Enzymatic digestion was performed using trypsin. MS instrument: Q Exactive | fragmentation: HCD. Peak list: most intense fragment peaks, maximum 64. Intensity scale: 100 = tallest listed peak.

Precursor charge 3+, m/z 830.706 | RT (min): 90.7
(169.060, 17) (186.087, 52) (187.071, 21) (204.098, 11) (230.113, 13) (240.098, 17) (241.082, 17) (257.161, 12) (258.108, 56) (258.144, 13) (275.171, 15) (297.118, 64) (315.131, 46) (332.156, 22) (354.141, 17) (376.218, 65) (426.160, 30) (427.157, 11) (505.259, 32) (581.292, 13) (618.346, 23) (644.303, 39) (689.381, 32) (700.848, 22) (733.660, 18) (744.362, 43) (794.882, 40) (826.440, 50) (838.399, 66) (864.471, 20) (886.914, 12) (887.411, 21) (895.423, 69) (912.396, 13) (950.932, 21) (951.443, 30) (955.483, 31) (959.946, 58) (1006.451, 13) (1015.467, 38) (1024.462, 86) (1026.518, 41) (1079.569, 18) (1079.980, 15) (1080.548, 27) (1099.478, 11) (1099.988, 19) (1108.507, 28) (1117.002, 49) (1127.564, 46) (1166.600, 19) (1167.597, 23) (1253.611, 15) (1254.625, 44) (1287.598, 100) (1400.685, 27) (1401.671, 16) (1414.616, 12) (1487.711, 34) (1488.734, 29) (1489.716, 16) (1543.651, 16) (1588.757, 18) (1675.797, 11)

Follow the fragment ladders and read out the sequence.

Neutral mass 2489.096 Da (precursor m/z 830.706, 3+).

Start at 19.018 (water plus a proton) and follow the y series from the C-terminus:
y2 275.171: +256.153 = a gap that could be K + Q
y3 376.218: +101.047 = T
y4 505.259: +129.041 = E
y5 618.346: +113.087 = L/I
y6 689.381: +71.035 = A
y7 826.440: +137.059 = H
y8 955.483: +129.043 = E
y9 1026.518: +71.035 = A
y10 1127.564: +101.046 = T
y11 1287.598: +160.034 = C(+57.02)
y12 1400.685: +113.087 = L/I
y13 1487.711: +87.026 = S
y14 1588.757: +101.046 = T
y15 1675.797: +87.040 = S
Interval from the last y ion to the full peptide (MH+): 814.31 = unidentified residues

b series, read from the N-terminus, starting from a proton (1.007):
b ion 258.108: +257.101 = a gap that could be A + W, or C(+57.02) + P, or E + Q
b ion 315.131: +57.023 = G

Given the precursor mass, the b ion at 315.131 and the y ion at 1675.797 break bonds that are 500.18 apart: unidentified residues

Partial sequence: [257.101]G[500.18]STSLC[Carbamidomethyl]TAEHALET[256.153]. Mass does not tell L from I, so L stands for either.

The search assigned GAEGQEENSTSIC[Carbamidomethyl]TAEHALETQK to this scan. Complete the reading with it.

- GAE: calculated 257.101, observed 257.101
- QEEN: calculated 500.187, observed 500.18
- QK: calculated 256.154, observed 256.153
The peptide's calculated mass is 2489.098 Da.

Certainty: 0.99
Fragment assignments: {"y2": 275.171, "y3": 376.218, "y4": 505.259, "y5": 618.346, "y6": 689.381, "y7": 826.440, "y8": 955.483, "y9": 1026.518, "y10": 1127.564, "y11": 1287.598, "y11++": 644.303, "y12": 1400.685, "y12++": 700.848, "y13": 1487.711, "y13++": 744.362, "y14": 1588.757, "y14++": 794.882, "y15": 1675.797, "y15++": 838.399, "y16++": 895.423, "y17++": 959.946, "y18++": 1024.462, "y20++": 1117.002, "b3": 258.108, "b4": 315.131, "y2-H2O": 257.161, "y2-NH3": 258.144, "y16-NH3++": 886.914, "y17-H2O++": 950.932, "y18-H2O++": 1015.467, "y19-NH3++": 1079.980, "b3-H2O": 240.098, "b4-H2O": 297.118, "b5-NH3": 426.160, "b21-H2O++": 1099.478, "a3": 230.113, "internal-EG-H2O": 169.060, "internal-GQ": 186.087, "internal-EG": 187.071, "y16-NH3++ M+1": 887.411, "b21-H2O++ M+1": 1099.988}